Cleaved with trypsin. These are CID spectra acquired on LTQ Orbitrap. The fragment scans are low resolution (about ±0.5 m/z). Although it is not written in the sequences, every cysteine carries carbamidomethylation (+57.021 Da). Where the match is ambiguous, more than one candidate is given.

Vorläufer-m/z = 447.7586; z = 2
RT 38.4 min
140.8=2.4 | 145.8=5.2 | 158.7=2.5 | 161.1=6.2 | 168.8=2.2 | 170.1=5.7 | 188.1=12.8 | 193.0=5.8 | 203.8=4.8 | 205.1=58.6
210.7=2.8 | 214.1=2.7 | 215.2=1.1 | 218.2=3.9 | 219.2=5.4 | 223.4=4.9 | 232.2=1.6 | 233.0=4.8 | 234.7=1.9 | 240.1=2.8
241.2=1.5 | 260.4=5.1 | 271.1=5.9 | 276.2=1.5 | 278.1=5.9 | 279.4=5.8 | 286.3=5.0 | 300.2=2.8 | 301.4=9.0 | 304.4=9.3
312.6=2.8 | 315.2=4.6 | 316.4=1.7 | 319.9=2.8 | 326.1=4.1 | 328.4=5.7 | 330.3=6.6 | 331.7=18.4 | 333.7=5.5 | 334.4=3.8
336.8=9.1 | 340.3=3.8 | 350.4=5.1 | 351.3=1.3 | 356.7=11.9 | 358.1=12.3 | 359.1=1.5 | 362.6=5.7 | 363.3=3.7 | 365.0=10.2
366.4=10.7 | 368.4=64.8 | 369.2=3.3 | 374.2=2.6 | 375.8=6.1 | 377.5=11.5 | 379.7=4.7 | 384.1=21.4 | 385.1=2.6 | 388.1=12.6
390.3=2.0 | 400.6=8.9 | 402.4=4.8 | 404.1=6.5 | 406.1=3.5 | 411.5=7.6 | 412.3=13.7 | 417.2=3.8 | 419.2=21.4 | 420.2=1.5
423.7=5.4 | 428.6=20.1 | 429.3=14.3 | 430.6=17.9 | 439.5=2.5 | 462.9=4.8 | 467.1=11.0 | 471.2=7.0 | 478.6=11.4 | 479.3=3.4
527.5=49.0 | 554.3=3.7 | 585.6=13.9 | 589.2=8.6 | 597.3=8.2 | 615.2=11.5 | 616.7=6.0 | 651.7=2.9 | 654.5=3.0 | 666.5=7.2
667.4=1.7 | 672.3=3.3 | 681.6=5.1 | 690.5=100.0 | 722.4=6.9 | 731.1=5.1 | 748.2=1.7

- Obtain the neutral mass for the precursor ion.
  In daltons, 893.503, from (m/z − 1.00728) × 2.

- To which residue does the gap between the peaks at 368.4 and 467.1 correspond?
  Peak-to-peak difference 98.7; matches valine (V), residue mass 99.1.

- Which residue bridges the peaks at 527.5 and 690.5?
  The interval measures 163.0 and matches tyrosine (Y), residue mass 163.1.

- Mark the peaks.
  205.1: y1 | 368.4: y2 | 467.1: y3 | 315.2: b3 | 527.5: b5 | 690.5: b6

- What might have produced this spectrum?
  KVSIVYW (prob. 0.95)

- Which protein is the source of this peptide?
  Flavodoxin (ACWI_14590, A0A1F2PHS1, Acetobacterium wieringae), residues 3 to 9; the same sequence is also encoded elsewhere (other genes: 1).

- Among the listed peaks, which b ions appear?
  b3, b5 and b6.

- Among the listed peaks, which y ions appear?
  y1, y2 and y3.

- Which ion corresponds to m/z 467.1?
  The peak at m/z 467.1 comes from y3, that is, the last 3 residues (VYW), charge 1+.